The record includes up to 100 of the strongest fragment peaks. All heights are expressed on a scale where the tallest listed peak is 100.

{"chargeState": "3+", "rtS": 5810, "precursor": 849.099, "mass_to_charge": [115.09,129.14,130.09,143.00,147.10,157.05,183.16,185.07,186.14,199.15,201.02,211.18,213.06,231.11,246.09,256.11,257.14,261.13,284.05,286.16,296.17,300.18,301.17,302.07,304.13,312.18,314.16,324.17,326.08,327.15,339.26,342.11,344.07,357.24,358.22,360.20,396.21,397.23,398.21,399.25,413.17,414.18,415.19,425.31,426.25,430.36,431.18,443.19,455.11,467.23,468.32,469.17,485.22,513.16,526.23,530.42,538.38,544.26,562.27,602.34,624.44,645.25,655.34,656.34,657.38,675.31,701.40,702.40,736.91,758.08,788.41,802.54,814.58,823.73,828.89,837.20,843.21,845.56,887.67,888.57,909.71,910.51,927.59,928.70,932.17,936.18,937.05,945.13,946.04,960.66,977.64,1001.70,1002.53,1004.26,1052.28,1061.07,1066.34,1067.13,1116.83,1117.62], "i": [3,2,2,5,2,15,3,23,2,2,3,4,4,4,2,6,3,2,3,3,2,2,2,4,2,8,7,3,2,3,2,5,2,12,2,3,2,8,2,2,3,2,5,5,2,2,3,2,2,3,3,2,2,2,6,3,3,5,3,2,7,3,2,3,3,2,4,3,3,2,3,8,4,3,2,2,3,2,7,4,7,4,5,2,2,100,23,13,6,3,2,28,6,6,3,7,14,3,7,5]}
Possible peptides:
- IAETEMPGLMALRDEFGAQQPLK - very high
Mods: none
Elemental formula: C111H181N29O35S2
Matched intensity: 45%
Cleavages seen: 11 of 22
Protein match: Adenosylhomocysteinase (ahcY, A0ABU5LNU6)
Measured neutral mass: 2544.275 Da
Order not fixed by the main ion series: I1-A2, P7-L9, L12-Q19, P21-L22
Ions assigned: y1 147.10, a2 157.05, b2 185.07, a3 286.16, b3-H2O 296.17, b3 314.16, y3 357.24, y3 M+1 358.22, b4-H2O 397.23, b4-H2O M+1 398.21, b4 415.19, y4 485.22, b5 544.26, y12 2+ 701.40, y13 2+ 736.91, y14 2+ 802.54, y17 2+ 936.18, y18 2+ 1001.70, y19 2+ 1066.34

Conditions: Species listed for the study: Rhizobium sp. Leaf68 and Sphingomonas sp. Leaf257. Proteins were proteolysed with trypsin. The peptide ions were fragmented by HCD; the mass spectrometer was Orbitrap Fusion. Fragment masses are of low resolution, good to about 0.5 m/z.